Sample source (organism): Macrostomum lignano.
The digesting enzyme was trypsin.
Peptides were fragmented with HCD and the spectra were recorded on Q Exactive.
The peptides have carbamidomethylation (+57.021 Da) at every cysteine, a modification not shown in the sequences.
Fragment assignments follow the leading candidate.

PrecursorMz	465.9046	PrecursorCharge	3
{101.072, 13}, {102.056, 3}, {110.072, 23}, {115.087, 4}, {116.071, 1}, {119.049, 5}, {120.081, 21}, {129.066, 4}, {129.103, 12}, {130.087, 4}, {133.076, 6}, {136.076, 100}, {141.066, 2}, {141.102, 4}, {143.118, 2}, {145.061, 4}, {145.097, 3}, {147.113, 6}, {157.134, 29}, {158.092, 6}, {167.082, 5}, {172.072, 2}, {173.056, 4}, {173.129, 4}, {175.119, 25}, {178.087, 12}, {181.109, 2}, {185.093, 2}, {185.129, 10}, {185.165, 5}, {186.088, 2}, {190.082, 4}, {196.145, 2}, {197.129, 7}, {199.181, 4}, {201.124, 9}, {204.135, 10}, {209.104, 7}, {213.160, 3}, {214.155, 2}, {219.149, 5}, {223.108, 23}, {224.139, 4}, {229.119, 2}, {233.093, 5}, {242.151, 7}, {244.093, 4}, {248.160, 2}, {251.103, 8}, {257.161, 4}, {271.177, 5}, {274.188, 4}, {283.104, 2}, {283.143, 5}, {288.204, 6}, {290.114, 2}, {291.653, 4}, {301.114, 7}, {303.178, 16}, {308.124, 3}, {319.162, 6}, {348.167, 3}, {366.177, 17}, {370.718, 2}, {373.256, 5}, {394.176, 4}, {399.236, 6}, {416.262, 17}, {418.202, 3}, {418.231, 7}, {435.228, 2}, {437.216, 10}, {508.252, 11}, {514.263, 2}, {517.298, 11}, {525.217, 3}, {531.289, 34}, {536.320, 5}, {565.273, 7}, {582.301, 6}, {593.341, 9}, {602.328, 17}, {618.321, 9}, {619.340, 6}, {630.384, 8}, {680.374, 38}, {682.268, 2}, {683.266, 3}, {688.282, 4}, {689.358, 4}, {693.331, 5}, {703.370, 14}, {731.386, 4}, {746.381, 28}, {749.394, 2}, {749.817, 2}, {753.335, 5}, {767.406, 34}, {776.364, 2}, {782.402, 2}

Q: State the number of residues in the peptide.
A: It contains 13 residues.

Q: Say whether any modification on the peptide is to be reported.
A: The answer is no.

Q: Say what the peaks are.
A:
- 175.12: y1 +R
- 288.20: y2 +I
- 416.26: y3 +Q
- 531.29: y4 +D
- 602.33: y5 +A
- 703.37: y6 +T
- 229.12: b2 +DL
- 366.18: b3 +H
- 437.22: b4 +A
- 508.25: b5 +A
- 565.27: b6 +G
- 283.14: b6^2
- 693.33: b7 +Q
- 158.09: y1-17
- 271.18: y2-17
- 399.24: y3-17
- 514.26: y4-17
- 348.17: b3-18
- 776.36: b8-18
- 201.12: a2
- 101.07: Imm-Q
- 110.07: Imm-H

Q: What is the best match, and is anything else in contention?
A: DLHAAGQTADQIR, confident

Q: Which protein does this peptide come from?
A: Bleomycin hydrolase (A0A1I8FQN4), residues 328 to 340 (shared; other genes: 6).

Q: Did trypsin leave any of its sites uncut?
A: None.